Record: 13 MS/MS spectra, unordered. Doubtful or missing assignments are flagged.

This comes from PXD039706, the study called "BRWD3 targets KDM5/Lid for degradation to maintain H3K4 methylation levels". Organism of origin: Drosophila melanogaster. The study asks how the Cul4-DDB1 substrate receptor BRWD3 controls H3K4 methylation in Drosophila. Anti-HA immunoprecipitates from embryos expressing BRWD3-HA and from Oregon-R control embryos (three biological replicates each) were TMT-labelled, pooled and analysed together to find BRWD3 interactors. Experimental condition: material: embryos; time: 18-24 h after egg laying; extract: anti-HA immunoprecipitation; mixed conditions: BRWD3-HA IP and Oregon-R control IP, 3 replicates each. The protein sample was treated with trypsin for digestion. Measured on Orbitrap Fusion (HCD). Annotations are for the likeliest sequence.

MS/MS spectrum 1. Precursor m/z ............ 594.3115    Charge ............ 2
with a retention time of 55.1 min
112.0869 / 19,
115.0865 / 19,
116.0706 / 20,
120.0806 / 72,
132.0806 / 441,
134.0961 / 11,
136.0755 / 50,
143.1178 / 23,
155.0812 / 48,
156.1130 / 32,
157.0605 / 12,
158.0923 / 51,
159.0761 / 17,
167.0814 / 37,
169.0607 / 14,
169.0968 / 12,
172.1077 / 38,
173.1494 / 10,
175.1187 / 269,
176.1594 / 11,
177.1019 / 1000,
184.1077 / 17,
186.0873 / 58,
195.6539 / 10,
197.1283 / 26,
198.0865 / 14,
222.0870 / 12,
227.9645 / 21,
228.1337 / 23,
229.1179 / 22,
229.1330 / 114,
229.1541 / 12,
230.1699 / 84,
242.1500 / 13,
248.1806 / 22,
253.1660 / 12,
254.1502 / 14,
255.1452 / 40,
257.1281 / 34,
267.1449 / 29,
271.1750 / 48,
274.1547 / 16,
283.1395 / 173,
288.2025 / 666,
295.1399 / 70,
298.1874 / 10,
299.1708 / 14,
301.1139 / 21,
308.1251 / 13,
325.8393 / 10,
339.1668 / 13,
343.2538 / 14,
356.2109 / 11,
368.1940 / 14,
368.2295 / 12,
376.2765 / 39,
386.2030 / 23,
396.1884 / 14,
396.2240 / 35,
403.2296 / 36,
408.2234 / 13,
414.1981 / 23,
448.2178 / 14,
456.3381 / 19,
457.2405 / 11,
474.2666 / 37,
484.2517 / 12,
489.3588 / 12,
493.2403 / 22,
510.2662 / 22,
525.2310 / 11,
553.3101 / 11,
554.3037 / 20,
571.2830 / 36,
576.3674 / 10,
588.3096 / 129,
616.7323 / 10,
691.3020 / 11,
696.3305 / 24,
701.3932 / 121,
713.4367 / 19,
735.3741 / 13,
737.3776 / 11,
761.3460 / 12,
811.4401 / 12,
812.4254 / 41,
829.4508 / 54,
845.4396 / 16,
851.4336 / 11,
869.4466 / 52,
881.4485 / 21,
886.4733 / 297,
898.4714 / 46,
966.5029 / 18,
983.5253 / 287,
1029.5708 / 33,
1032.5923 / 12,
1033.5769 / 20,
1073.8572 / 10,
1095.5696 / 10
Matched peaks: nothing assigned
Suggested sequence: no confident match

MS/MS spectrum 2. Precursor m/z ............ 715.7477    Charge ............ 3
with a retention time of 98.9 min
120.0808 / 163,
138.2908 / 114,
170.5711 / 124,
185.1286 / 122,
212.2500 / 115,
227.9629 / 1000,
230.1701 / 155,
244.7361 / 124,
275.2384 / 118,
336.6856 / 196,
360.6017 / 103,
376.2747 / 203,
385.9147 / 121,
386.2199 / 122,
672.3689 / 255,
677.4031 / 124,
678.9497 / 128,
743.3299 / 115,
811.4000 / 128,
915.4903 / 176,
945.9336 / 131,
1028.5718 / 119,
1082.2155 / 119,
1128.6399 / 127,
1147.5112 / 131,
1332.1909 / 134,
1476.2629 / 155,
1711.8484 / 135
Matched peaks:
230.1701  tag ion
376.2747  y1
672.3689  b4
677.4031  y4
915.4903  b7
1028.5718  b8
Suggested sequence: [+229.1629]-ANWAVGSLVLDIEATK[+229.1629]
Confidence: high, 90%
Mods: a TMT 6/10/11-plex tag on the N-terminus and a TMT 6/10/11-plex tag on K16; Bonds covered: 5 of 15; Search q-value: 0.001; Residues whose order the peaks leave open: A1-A4, V5-S7, V9-I12, E13-T15

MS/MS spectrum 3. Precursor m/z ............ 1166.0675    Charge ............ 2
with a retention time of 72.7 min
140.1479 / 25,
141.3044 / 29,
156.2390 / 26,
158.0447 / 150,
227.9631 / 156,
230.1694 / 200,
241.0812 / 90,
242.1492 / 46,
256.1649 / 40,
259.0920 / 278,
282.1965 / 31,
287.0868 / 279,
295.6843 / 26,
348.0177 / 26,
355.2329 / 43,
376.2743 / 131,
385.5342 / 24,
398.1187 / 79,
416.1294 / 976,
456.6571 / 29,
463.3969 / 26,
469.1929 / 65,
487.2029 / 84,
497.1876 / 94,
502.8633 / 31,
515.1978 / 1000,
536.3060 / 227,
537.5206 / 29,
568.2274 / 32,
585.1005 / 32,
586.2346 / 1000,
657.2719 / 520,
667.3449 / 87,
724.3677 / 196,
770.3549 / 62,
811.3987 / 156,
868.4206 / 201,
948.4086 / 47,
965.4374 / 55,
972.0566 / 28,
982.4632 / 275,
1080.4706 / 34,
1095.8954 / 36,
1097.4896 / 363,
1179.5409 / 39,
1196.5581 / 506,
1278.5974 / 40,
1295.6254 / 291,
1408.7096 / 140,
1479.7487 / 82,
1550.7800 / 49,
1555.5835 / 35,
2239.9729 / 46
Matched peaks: nothing assigned
Suggested sequence: unassigned

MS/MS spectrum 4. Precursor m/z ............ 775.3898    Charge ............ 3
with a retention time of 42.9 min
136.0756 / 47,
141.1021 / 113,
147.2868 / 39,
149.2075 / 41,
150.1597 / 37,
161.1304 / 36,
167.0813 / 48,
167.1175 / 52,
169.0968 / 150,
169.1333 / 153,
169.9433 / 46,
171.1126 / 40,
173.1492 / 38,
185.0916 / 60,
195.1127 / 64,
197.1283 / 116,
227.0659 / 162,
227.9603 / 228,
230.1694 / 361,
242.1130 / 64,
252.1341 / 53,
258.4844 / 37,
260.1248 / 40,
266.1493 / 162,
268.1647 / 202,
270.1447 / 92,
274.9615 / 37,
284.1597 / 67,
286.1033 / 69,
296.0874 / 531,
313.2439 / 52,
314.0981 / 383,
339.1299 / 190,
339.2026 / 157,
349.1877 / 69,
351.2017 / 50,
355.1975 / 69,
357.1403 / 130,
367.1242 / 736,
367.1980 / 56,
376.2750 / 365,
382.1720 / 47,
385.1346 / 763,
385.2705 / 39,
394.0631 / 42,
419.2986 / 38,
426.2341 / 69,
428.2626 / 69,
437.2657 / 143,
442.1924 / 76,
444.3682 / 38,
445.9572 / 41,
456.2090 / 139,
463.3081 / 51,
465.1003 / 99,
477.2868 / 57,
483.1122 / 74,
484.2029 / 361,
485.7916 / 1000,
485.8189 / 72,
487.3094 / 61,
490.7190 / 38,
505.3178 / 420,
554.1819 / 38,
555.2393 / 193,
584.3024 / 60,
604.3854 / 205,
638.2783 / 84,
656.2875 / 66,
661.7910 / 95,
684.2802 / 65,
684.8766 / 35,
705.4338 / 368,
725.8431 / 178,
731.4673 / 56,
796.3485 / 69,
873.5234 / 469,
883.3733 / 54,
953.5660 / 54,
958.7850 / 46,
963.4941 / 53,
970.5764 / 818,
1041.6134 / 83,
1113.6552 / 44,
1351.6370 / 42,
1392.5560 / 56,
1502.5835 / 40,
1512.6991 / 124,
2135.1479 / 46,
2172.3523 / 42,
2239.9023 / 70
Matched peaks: nothing assigned
Suggested sequence: no reliable match

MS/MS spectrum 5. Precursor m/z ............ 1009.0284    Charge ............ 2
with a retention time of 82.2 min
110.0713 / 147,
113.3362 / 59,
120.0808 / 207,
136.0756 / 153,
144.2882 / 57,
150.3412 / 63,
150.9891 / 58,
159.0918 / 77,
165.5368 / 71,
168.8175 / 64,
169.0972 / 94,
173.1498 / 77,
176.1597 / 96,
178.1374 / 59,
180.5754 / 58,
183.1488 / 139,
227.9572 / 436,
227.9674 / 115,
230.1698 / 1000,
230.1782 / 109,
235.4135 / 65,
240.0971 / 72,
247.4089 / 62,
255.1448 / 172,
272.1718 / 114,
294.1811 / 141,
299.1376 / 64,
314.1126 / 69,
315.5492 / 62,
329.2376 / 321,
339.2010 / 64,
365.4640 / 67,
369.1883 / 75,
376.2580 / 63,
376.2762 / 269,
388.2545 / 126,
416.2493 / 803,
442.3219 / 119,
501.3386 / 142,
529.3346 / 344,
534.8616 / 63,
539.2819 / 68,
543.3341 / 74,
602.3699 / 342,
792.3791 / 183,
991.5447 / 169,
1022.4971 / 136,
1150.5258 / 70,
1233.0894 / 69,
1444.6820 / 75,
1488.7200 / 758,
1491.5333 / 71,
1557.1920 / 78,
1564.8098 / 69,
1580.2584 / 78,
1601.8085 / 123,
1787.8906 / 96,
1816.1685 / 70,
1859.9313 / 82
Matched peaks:
136.0756  Y immonium
159.0918  W immonium
230.1698  tag ion
255.1448  y2-NH3
272.1718  y2
339.2010  internal PLQ
369.1883  y3-NH3
388.2545  a1
416.2493  b1
501.3386  a2
529.3346  b2
792.3791  y6
1150.5258  y9
1488.7200  y12
1601.8085  y13
Suggested sequence: [+229.1629]-WIPLQQTEWYGNPR
Confidence: high, 90%
Mods: a TMT 6/10/11-plex tag on the N-terminus; Bonds covered: 5 of 13; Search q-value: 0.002; Residues whose order the peaks leave open: P3-Q5, Q6-E8, W9-N12, P13-R14

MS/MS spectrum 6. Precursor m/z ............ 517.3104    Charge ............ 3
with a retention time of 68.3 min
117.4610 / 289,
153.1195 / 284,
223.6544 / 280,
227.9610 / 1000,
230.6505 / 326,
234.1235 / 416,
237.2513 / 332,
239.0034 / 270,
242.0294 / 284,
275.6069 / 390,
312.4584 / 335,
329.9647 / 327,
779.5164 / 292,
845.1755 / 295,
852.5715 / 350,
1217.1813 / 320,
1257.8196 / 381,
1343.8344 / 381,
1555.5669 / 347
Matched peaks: nothing assigned
Suggested sequence: unassigned

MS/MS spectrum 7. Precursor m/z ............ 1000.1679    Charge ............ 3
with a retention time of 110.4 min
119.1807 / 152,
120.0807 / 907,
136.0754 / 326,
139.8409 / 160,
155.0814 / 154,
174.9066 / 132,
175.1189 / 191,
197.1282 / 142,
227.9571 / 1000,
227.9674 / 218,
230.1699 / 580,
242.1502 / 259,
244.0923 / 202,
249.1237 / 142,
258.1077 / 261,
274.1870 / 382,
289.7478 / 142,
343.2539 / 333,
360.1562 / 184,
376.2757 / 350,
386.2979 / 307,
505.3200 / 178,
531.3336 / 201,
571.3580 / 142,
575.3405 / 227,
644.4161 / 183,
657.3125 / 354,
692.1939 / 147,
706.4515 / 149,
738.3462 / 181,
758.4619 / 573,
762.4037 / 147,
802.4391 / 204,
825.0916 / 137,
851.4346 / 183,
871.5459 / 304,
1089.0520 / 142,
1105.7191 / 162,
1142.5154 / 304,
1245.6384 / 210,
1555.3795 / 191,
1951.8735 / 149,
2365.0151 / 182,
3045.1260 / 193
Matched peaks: nothing assigned
Suggested sequence: none found

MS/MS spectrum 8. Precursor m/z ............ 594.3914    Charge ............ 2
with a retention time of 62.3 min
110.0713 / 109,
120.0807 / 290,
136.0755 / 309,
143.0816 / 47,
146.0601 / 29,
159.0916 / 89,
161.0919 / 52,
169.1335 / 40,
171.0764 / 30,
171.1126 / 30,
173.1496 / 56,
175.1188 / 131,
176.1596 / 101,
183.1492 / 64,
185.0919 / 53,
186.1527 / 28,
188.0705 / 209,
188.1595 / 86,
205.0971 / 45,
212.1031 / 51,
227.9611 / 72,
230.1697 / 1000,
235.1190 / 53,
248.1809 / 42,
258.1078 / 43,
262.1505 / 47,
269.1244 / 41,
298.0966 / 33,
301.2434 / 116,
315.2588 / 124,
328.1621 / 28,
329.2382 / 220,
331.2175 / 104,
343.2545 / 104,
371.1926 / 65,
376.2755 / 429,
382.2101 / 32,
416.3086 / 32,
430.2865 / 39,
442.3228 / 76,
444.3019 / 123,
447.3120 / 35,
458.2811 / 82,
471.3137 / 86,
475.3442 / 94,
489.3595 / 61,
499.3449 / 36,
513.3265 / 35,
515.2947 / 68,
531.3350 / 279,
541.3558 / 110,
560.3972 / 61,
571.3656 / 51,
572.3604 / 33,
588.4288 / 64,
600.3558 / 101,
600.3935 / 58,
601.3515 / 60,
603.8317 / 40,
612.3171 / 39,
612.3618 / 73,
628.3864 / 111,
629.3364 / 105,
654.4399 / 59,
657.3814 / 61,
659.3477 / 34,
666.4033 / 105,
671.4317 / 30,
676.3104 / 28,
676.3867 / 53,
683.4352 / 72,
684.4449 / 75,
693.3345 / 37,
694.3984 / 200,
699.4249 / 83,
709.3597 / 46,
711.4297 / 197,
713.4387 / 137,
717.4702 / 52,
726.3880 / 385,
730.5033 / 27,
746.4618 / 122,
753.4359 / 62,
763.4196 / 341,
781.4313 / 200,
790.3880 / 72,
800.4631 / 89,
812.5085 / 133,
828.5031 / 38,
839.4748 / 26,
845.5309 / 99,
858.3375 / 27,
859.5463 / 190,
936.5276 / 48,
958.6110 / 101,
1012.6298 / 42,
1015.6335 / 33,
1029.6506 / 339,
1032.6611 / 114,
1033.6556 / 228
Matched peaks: nothing assigned
Suggested sequence: unidentified

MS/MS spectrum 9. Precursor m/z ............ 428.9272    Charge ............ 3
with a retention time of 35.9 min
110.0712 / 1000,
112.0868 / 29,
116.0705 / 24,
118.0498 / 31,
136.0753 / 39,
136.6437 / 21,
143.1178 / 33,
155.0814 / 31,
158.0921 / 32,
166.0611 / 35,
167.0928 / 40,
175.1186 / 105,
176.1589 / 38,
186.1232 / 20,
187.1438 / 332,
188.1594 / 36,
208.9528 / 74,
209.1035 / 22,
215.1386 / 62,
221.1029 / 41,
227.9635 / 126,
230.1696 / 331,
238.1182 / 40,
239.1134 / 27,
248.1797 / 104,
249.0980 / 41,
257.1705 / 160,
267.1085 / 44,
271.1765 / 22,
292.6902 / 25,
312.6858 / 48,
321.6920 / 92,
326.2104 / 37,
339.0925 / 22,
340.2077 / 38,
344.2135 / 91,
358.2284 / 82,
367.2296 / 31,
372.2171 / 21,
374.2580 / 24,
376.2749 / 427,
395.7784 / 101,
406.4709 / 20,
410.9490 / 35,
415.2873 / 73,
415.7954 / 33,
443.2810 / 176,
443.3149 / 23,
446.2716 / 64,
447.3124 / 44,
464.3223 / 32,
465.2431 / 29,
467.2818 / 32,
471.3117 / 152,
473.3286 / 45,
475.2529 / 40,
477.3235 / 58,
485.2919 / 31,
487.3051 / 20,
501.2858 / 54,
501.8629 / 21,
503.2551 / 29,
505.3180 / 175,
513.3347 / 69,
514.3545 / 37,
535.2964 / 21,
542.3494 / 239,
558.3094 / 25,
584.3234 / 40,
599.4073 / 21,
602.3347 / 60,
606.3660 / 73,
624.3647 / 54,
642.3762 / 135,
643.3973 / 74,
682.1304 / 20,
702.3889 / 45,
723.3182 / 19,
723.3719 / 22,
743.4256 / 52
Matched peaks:
110.0712  H immonium
221.1029  internal TH-H2O
230.1696  tag ion
239.1134  internal TH
249.0980  internal HE-H2O
267.1085  internal HE
312.6858  y3-H2O 2+
321.6920  y3 2+
344.2135  b1
372.2171  y4 2+
376.2749  y1
415.2873  a2
443.2810  b2
487.3051  y2-H2O
505.3180  y2
514.3545  a3
542.3494  b3
624.3647  y3-H2O
642.3762  y3
643.3973  b4
743.4256  y4
Suggested sequence: [+229.1629]-NVVTHEK[+229.1629]
Confidence: high, 85%
Mods: a TMT 6/10/11-plex tag on the N-terminus and a TMT 6/10/11-plex tag on K7; Bonds covered: 6 of 6; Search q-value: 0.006; Residues whose order the peaks leave open: none

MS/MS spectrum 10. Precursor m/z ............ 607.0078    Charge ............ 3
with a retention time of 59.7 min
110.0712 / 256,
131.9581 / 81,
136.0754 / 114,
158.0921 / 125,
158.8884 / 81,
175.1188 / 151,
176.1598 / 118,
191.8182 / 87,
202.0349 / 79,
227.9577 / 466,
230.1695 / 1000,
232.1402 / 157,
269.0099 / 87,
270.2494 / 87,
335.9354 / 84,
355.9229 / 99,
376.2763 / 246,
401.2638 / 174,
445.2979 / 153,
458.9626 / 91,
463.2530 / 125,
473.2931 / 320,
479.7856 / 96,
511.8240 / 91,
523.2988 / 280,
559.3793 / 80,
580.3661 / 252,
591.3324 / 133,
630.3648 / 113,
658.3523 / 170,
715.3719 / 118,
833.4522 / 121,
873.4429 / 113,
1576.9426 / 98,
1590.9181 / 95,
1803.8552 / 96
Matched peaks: nothing assigned
Suggested sequence: no confident match

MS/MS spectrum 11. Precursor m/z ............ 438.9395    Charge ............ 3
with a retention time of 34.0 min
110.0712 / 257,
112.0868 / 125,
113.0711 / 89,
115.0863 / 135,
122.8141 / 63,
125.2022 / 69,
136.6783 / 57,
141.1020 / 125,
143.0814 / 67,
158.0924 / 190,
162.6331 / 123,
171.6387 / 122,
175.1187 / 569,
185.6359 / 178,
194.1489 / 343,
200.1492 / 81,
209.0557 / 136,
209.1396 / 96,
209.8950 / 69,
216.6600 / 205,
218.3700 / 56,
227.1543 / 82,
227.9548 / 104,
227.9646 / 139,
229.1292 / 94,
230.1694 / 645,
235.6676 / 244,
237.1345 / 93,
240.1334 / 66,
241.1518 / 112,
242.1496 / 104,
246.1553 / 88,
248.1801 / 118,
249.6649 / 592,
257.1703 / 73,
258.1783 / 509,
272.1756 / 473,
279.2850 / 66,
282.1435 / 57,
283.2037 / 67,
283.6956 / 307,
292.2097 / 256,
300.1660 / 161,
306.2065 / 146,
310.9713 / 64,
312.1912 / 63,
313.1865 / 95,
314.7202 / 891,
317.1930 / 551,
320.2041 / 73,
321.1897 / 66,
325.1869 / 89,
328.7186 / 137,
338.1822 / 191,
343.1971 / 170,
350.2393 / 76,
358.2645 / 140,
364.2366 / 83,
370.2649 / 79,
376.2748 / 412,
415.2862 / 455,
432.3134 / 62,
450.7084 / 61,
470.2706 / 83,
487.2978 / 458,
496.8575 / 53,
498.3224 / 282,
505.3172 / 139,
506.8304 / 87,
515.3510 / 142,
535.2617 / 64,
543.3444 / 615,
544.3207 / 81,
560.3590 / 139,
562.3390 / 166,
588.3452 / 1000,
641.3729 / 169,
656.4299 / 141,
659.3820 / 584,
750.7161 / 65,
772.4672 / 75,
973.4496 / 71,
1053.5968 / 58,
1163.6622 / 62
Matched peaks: nothing assigned
Suggested sequence: no confident match

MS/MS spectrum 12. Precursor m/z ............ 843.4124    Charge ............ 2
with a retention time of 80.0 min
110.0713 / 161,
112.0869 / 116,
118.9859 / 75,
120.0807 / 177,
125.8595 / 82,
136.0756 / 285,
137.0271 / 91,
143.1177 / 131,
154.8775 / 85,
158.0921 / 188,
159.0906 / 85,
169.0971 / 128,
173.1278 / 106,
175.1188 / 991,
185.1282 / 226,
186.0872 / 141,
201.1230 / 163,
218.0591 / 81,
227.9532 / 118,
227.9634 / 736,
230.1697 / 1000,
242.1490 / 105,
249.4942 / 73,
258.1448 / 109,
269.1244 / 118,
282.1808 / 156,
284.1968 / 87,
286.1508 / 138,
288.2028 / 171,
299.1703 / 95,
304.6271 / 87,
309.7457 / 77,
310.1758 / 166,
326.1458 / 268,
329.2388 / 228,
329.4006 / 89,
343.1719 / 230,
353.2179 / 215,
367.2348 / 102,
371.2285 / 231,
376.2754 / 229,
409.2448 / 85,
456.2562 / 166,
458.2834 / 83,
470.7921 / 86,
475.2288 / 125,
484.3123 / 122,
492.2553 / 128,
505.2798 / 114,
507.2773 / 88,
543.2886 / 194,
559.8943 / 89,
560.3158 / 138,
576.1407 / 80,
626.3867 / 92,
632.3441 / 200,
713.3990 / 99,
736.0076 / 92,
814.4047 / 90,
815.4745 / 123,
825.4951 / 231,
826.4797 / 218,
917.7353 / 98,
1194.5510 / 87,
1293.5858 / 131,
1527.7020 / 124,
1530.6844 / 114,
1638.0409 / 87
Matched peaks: nothing assigned
Suggested sequence: unassigned

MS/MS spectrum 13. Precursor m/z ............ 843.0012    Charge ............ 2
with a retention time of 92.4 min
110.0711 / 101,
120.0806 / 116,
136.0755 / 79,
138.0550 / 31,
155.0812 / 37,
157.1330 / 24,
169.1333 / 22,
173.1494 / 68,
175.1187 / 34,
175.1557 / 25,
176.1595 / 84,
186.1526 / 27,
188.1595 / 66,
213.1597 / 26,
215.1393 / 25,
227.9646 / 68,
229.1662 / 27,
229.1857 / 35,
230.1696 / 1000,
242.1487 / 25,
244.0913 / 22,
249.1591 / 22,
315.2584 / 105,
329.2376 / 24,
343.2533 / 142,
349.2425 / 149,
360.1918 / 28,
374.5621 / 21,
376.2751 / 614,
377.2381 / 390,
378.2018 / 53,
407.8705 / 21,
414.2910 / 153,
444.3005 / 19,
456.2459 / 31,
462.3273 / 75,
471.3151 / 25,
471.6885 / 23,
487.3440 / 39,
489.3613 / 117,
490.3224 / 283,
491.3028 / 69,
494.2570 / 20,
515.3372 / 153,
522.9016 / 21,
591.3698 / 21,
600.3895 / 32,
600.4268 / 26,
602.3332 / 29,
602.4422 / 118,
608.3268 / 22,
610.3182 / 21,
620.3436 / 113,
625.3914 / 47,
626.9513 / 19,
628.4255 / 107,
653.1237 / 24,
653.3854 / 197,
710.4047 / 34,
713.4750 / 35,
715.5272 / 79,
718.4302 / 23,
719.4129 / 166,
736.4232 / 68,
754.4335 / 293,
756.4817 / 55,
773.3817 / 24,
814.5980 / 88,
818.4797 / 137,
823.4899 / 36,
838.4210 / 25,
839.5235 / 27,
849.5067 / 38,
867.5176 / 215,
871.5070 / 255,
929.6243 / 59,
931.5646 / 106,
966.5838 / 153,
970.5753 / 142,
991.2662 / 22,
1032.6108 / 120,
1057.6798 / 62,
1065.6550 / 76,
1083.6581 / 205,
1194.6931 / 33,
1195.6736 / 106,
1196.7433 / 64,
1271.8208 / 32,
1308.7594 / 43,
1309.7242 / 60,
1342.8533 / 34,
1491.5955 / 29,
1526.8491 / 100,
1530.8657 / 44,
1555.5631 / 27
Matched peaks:
120.0806  F immonium
136.0755  Y immonium
230.1696  tag ion
349.2425  a1
360.1918  internal LYT-H2O
376.2751  y1
377.2381  b1
378.2018  internal LYT
462.3273  a2
490.3224  b2
491.3028  y2
602.3332  y3-NH3
625.3914  a3
653.3854  b3
718.4302  y4
736.4232  b4-H2O
754.4335  b4
839.5235  a5
849.5067  b5-H2O
867.5176  b5
966.5838  b6
1065.6550  b7
1194.6931  y8
Suggested sequence: [+229.1629]-FLYTLVVQDK[+229.1629] selected as M+1
Confidence: high, 90%
Mods: a TMT 6/10/11-plex tag on the N-terminus and a TMT 6/10/11-plex tag on K10; Bonds covered: 9 of 9; Residues whose order the peaks leave open: none